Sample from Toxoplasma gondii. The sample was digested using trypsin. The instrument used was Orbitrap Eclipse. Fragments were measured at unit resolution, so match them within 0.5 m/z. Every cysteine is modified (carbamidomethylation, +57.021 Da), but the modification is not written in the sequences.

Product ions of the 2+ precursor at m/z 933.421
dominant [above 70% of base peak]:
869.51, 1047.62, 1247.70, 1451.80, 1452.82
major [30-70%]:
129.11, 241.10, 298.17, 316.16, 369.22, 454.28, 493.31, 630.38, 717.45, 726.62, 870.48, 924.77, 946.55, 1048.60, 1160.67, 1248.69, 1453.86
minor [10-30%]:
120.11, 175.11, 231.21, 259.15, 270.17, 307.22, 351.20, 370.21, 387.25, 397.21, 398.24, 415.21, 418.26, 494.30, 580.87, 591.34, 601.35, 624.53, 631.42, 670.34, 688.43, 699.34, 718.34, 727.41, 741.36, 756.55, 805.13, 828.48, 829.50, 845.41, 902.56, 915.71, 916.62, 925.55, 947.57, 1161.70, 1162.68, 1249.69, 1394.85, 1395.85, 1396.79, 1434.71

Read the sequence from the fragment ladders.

Precursor m/z 933.421, charge 2+, neutral mass 1864.827 Da.

y ions: C-terminus first, starting mass water plus a proton (19.018):
y2 307.22: +288.20 = a gap consistent with C(+57.02) + K/Q
y? 493.31: +186.09 = a gap consistent with W, or A + D, or E + G, or S + V
y? 630.38: +137.07 = H
y? 717.45: +87.07 = S
y? 845.41: +127.96 = K/Q
y? 946.55: +101.14 = T
y? 1047.62: +101.07 = T
y? 1160.67: +113.05 = L/I
y? 1247.70: +87.03 = S
y? 1394.85: +147.15 = F
y? 1451.80: +56.95 = G
Spacing between the final y ion and MH+: 414.03 = a gap that this step does not resolve

b series, N-terminal residue first, counted from a proton (1.007):
b2 259.15: +258.14 = perhaps E + E
b3 316.16: +57.01 = G
b4 415.21: +99.05 = V

Result: (258.14 Da)GVGFSLTT(K/Q)SH(186.09 Da)(288.20 Da), incomplete where a mass is shown. L is written for L/I.

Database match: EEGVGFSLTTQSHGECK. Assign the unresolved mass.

EE weighs 258.085, for the gap of 258.14.
GE weighs 186.064, for the gap of 186.09.
C(+57.02)K weighs 288.126, for the gap of 288.20.
The whole peptide comes to 1864.826 Da, against 1864.827 measured.

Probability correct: 99%
Marked peaks:
307.22,y(2)
493.31,y(4)
630.38,y(5)
717.45,y(6)
845.41,y(7)
946.55,y(8)
1047.62,y(9)
1160.67,y(10)
580.87,y(10)²⁺
1247.70,y(11)
624.53,y(11)²⁺
1394.85,y(12)
1451.80,y(13)
726.62,y(13)²⁺
259.15,b(2)
316.16,b(3)
415.21,b(4)
418.26,y(3)-H2O
699.34,y(6)-H2O
828.48,y(7)-NH3
1434.71,y(13)-NH3
298.17,b(3)-H2O
397.21,b(4)-H2O
454.28,b(5)-H2O
601.35,b(6)-H2O
688.43,b(7)-H2O
902.56,b(9)-H2O
231.21,a(2)
387.25,a(4)
591.34,a(6)
924.77,p-H2O²⁺
120.11,F immonium
494.30,y(4)+i
631.42,y(5)+i
718.34,y(6)+i
947.57,y(8)+i
1048.60,y(9)+i
1161.70,y(10)+i
1248.69,y(11)+i
1395.85,y(12)+i
1452.82,y(13)+i